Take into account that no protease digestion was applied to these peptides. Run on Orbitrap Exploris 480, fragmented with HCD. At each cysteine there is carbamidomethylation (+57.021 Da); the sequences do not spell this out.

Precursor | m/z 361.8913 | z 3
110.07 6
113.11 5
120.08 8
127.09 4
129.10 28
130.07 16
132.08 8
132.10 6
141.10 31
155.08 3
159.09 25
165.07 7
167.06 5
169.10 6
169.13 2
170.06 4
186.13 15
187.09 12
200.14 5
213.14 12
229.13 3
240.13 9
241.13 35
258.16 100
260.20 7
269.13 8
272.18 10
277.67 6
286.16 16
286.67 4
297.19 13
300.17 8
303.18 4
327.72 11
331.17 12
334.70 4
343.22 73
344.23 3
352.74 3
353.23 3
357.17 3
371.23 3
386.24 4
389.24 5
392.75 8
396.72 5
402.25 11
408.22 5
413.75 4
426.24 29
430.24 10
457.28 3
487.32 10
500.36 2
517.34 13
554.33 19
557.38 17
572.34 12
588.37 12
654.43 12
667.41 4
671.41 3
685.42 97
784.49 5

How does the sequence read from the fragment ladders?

Given a precursor m/z of 361.8913 and a charge of 3+, the neutral mass equals 1082.652 Da.

y ions, from the C-terminus, starting at water plus a proton (19.018):
y1 132.10: +113.08 = L/I
y2 260.20: +128.10 = K
y3 389.24: +129.04 = E
y4 517.34: +128.10 = K
y5 588.37: +71.03 = A
y6 685.42: +97.05 = P
y7 784.49: +99.07 = V
Whole peptide (MH+) minus the last y ion: 299.17 = a gap consistent with L/I + W

Putting the steps together: [gap 299.17]VPAKEKL. This is not a full sequence. Leu and Ile weigh the same, so both are written L.

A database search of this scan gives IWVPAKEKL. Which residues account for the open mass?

Gap 299.17 -> IW (299.163)
The whole peptide comes to 1082.649 Da, against 1082.652 measured.

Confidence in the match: 99%
Fragment matches:
  685.42 y6
  343.22 y6^2
  426.24 internal-PAKE
  159.09 imm. W
  554.33 internal-PAKEK
  297.19 internal-PAK
  517.34 y4
  588.37 y5
  272.18 a2
  392.75 y7^2
  300.17 b2
  260.20 y2
  132.10 y1
  389.24 y3
  784.49 y7
  386.24 internal-KEK
  667.41 y6-H2O
  334.70 y6-NH3^2
  457.28 internal-AKEK
  371.23 y3-H2O